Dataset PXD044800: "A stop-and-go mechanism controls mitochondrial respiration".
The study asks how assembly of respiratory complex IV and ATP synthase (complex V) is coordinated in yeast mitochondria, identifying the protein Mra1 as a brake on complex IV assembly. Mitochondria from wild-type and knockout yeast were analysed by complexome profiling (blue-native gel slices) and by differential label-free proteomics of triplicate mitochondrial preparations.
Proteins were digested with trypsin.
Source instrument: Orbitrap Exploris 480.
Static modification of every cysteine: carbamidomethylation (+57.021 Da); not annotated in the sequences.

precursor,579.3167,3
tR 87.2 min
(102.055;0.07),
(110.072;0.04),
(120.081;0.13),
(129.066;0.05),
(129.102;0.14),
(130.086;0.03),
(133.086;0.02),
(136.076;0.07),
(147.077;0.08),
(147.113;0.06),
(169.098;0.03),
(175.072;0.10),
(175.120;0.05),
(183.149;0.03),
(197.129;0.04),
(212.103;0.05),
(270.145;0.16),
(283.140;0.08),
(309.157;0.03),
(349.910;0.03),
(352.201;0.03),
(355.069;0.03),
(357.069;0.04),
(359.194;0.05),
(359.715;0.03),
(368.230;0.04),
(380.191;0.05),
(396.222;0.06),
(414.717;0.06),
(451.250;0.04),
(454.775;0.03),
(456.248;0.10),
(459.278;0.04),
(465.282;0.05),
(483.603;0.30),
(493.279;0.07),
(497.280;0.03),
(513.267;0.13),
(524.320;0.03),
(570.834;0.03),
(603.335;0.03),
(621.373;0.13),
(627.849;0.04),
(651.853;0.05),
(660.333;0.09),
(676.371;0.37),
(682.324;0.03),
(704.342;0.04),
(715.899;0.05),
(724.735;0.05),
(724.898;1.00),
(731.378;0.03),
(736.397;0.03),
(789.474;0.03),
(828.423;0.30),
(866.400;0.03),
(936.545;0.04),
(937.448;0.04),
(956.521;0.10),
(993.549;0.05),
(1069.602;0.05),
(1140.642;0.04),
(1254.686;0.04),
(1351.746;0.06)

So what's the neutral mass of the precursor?
Neutral mass: 1734.928 Da; formula: (m/z − 1.00728) × 3.

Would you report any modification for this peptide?
No modifications to list.

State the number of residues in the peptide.
17 residues.

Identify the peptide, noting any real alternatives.
SSLPPNALKPAFGPPDK
Reliability: high, 99%

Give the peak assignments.
120.081 immonium F, 129.102 y1-H2O, 130.086 y1-NH3, 147.077 a2, 147.113 y1, 169.098 int PA, 175.072 b2, 212.103 int PN, 270.145 b3-H2O, 283.140 int PNA, 309.157 int PPN, 359.194 y3, 380.191 int PPNA, 396.222 int PNAL, 414.717 y8²⁺, 456.248 y4, 483.603 y14³⁺, 493.279 int PPNAL, 513.267 y5, 524.320 int PNALK, 570.834 y11²⁺, 603.335 b12-H2O²⁺, 621.373 int PPNALK, 627.849 y12²⁺, 660.333 y6, 676.371 y13²⁺, 715.899 y14-H2O²⁺, 724.898 y14²⁺, 731.378 y7, 828.423 y8, 956.521 y9, 1069.602 y10, 1140.642 y11, 1254.686 y12, 1351.746 y13